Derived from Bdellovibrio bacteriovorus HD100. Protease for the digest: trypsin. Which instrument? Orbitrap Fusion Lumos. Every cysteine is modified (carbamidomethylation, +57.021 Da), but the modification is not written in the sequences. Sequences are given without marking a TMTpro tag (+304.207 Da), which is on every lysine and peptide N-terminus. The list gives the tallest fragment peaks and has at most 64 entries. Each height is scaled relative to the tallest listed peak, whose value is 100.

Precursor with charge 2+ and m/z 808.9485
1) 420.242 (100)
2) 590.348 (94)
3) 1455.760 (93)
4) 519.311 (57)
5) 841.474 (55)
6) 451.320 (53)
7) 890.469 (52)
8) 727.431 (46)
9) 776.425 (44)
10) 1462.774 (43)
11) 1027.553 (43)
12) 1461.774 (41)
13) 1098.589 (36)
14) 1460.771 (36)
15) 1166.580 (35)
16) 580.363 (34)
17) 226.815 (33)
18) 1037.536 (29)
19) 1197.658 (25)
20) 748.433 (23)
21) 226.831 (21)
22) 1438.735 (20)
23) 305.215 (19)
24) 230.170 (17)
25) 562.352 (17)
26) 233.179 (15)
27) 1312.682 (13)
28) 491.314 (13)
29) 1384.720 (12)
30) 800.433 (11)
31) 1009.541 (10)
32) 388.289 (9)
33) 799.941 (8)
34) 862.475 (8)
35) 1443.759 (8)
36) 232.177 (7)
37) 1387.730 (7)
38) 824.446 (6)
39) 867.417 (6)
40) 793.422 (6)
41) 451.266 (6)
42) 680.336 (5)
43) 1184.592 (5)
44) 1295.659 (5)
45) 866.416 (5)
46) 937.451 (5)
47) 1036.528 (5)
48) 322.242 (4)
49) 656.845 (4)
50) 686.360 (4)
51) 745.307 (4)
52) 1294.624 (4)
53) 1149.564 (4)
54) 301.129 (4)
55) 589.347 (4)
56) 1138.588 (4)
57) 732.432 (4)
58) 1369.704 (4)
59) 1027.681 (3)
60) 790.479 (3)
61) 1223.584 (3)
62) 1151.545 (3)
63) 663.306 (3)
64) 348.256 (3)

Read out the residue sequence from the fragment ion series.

The precursor, m/z 808.9485 with charge state 2+, has neutral mass 1615.882 Da.

The y ladder begins at 19.018 (water plus a proton) and is read from the C-terminus:
y1 451.320: +432.302 = K(+304.21)
y2 580.363: +129.043 = E
y3 727.431: +147.068 = F
y4 841.474: +114.043 = N
y5 1027.553: +186.079 = W
y6 1098.589: +71.036 = A
y7 1197.658: +99.069 = V
Remainder from the last y ion to MH+: 419.23 = D with the terminal +304.21

b ions in order from the N-terminus, measured from a proton (1.007):
b1 420.242: +419.235 = D with the terminal +304.21
b2 519.311: +99.069 = V
b3 590.348: +71.037 = A
b4 776.425: +186.077 = W
b5 890.469: +114.044 = N
b6 1037.536: +147.067 = F
b7 1166.580: +129.044 = E
Final b -> MH+ less water: 432.30 = K(+304.21)

The match is the peptide DVAWNFEK. Its calculated mass is 1615.886 Da.

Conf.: high
Assigned peaks: 451.320 y1, 580.363 y2, 727.431 y3, 841.474 y4, 1027.553 y5, 1098.589 y6, 1197.658 y7, 420.242 b1, 519.311 b2, 590.348 b3, 776.425 b4, 890.469 b5, 1037.536 b6, 1166.580 b7, 824.446 y4-NH3, 1009.541 y5-H2O, 491.314 a2, 562.352 a3, 748.433 a4, 862.475 a5, 1138.588 a7, 799.941 parent-H2O²⁺, 800.433 parent-NH3²⁺, 301.129 internal WN, 305.215 whole tag